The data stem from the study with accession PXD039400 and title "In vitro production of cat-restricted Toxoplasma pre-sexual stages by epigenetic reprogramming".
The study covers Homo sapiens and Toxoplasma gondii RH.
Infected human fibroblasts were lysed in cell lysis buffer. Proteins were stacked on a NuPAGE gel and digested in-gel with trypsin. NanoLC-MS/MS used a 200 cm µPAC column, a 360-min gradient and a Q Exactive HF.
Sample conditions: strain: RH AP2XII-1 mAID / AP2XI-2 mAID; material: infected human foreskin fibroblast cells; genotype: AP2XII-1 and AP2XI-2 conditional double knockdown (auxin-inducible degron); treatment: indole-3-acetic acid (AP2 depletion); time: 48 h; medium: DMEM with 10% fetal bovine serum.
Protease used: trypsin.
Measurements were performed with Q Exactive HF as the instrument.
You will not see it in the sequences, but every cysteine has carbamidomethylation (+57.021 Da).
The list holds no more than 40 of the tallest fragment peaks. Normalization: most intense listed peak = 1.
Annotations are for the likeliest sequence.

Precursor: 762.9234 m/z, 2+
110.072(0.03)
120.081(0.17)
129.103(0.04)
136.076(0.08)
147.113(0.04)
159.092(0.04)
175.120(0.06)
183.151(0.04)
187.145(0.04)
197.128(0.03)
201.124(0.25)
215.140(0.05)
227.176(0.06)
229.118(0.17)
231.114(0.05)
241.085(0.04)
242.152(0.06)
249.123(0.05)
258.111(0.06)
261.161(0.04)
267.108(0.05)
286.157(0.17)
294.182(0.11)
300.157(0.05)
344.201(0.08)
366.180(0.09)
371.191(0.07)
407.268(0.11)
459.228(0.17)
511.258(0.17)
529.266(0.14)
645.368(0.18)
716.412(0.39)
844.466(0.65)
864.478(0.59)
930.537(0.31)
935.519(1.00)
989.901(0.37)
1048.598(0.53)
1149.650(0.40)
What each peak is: 120.081 imm(F) | 129.103 y1-H2O | 147.113 y1 | 187.145 int. TL-CO | 197.128 int. TL-H2O | 201.124 a2 | 215.140 int. TL | 229.118 b2 | 231.114 int. FT-H2O | 249.123 int. FT | 258.111 int. QE | 261.161 int. LF | 294.182 y2 | 371.191 int. QEL | 407.268 y3 | 459.228 b4-H2O | 864.478 y7 | 935.519 y8 | 1048.598 y9 | 1149.650 y10
Proposed sequence: DLFTLATVQELFK (firm)
Molecular formula: C72H113N15O21
Monoisotopic mass: 1523.8235 Da
Precursor error: +5.7 ppm
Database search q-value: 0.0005
Precursor neutral mass: 1523.832 Da